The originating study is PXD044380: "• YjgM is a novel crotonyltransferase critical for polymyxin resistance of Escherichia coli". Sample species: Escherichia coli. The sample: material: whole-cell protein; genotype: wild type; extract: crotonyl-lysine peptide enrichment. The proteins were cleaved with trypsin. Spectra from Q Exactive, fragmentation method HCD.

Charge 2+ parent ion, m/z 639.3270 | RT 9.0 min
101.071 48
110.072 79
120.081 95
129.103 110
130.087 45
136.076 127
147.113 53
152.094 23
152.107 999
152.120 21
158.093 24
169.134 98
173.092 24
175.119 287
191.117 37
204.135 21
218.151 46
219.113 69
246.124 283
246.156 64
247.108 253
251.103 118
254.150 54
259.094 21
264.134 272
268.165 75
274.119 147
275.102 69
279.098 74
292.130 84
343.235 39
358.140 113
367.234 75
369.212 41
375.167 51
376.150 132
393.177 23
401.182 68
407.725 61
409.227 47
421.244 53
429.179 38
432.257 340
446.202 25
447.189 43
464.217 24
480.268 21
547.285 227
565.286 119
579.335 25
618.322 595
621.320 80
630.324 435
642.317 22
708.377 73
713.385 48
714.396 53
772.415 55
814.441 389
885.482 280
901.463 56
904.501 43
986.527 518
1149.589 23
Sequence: QYTAK[Crotonyl]ADSVAR (prob. 99%)
Modified residues: crotonylation on K5 | Chemical formula: C55H88N16O19 | Calculated mass: 1276.6412 Da | Error: -1.3 ppm | Intensity explained: 56% | Cleavages seen: 9 of 10 | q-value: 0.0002 | Neutral mass: 1276.639 Da | Residues the ladder does not order: S8-V9
Explained peaks: 101.071 = a1+, 136.076 = imm(Y), 158.093 = y1-NH3+, 173.092 = internal-TA, 175.119 = y1+, 246.156 = y2+, 264.134 = a2+, 268.165 = internal-AK[Crotonyl], 274.119 = b2-H2O+, 275.102 = b2-NH3+, 292.130 = b2+, 369.212 = internal-TAK[Crotonyl], 375.167 = b3-H2O+, 376.150 = b3-NH3+, 393.177 = b3+, 407.725 = y7++, 432.257 = y4+, 446.202 = b4-H2O+, 447.189 = b4-NH3+, 464.217 = b4+, 547.285 = y5+, 618.322 = y6+, 630.324 = precursor-H2O++, 814.441 = y7+, 885.482 = y8+, 986.527 = y9+, 1149.589 = y10+